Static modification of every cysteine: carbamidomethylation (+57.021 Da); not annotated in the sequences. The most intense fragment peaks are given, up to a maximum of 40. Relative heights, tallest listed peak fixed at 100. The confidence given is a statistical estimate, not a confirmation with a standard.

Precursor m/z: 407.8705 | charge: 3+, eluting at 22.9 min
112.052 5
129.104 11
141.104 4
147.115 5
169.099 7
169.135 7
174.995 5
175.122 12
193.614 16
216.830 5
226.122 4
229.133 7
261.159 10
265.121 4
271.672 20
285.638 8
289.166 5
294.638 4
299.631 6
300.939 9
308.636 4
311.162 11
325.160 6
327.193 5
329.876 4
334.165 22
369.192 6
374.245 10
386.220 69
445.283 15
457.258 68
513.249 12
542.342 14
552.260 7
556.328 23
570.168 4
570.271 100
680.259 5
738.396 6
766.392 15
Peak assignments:
y1+ +K: 147.115
y2+ +N: 261.159
y3+ +L: 374.245
y4+ +A: 445.283
y5+ +P: 542.342
y5++: 271.672
b6+: 680.259
y1-H2O+: 129.104
ID: M(ox)DKSDSPALNK
Estimated confidence: probable, 90%
Elemental formula: C49H84N14O20S
Precursor error: +15.5 ppm
Explained intensity: 16%
From protein: Small ribosomal subunit protein uS12 (rpsL, A0AAW9K7T0)
Protein positions: 16-26
Protein's organism: Carnobacterium maltaromaticum
Observed mass: 1220.590 Da

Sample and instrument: The sample: material: bacterial cells; medium: meat simulation medium; time: exponential growth phase. The protein sample was treated with trypsin for digestion. MS2 spectra: HCD, acquired on Q Exactive HF-X.